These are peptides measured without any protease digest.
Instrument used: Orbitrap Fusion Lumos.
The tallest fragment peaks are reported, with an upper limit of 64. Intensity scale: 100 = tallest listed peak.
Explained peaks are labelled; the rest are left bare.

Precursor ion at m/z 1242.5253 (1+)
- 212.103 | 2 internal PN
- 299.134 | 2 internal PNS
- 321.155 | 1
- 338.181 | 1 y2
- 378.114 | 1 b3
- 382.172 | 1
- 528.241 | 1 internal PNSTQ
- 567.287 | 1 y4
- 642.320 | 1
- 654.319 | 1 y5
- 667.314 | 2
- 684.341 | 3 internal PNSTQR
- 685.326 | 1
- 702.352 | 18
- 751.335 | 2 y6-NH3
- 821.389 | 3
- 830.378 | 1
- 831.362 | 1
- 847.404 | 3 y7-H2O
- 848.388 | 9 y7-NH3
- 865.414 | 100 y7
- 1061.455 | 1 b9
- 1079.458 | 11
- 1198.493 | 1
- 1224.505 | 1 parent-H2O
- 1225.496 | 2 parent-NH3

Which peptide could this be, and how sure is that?
MMDPNSTQRY
Probability correct: 99%

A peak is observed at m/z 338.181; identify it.
The peak at m/z 338.181 belongs to y2, i.e. the last 2 residues (RY), charge 1+.